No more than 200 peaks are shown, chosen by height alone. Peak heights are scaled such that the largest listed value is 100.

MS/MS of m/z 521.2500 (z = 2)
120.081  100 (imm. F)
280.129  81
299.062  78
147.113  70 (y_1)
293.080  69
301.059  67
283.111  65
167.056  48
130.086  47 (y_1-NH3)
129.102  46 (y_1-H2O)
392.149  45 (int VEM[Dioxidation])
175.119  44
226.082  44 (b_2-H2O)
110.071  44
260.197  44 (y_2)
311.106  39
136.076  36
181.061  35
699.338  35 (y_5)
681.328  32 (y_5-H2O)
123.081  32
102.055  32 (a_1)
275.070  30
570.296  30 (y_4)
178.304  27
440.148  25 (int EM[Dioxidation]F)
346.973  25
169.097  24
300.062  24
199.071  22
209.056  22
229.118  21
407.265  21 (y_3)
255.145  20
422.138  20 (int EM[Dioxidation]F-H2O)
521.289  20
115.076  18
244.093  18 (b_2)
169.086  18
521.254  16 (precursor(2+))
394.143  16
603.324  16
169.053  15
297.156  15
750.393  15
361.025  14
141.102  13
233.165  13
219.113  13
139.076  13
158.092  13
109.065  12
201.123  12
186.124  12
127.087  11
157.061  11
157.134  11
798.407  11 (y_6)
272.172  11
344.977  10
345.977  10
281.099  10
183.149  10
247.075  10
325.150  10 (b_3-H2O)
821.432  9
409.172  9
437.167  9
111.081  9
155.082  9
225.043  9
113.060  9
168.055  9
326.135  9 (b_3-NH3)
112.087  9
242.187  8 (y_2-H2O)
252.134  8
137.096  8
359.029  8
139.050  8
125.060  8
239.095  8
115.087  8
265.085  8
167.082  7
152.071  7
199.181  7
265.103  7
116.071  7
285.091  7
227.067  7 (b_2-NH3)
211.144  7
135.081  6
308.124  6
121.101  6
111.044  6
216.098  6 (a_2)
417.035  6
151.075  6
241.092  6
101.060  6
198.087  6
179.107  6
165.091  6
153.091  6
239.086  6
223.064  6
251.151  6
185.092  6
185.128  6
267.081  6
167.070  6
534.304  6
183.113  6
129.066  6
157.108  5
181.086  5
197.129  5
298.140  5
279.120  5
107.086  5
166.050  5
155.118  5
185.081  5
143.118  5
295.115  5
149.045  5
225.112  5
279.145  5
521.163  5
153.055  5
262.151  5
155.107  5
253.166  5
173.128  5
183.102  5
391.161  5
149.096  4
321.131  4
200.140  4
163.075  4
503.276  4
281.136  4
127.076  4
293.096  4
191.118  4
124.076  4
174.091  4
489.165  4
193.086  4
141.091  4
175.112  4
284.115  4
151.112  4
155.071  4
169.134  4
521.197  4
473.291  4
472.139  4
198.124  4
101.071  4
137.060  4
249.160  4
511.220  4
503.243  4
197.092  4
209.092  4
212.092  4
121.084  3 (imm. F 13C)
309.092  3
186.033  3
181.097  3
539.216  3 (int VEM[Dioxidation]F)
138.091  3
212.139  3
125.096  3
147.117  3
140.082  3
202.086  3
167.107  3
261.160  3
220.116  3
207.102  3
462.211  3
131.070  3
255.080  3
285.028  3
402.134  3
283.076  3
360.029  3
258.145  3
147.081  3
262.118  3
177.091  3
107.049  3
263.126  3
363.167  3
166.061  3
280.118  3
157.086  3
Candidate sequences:
  ENVEM[Dioxidation]FLK (0.90)
Modified residues: dioxidation on M5
Matched intensity: 27%
Bonds covered: 6 of 7
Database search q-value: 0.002
Precursor neutral mass: 1040.485 Da
Order taken from the database: E1-N2

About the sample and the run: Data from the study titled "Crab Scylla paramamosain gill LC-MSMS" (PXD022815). The biological material was derived from Scylla paramamosain. Cleaved with trypsin. MS/MS on Orbitrap Fusion Lumos, fragmentation by HCD.